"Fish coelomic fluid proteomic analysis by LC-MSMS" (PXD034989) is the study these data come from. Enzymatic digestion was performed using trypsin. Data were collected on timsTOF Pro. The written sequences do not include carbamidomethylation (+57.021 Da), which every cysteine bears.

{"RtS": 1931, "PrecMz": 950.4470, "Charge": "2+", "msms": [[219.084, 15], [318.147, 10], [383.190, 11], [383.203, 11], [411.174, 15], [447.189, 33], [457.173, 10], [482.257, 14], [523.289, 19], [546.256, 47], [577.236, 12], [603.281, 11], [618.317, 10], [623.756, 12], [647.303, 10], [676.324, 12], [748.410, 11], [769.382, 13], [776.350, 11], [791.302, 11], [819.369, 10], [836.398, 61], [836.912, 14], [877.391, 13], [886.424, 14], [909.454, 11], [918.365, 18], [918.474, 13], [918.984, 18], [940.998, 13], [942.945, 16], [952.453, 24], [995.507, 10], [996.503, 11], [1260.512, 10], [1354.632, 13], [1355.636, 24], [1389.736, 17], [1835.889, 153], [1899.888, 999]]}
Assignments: 523.289: y4, 995.507: y8, 1354.632: y11, 836.398: y14^2+, 447.189: b4, 546.256: b5, 647.303: b6, 776.350: b7, 877.391: b15^2+, 383.190: b4-CH4SO, 482.257: b5-CH4SO, 1899.888: precursor, 996.503: y8 iso1
Leading candidate: VEAM[+15.9949]VTEEETEITM[+15.9949]KK
Confidence in the match: 90%
Mass error: -3.1 ppm
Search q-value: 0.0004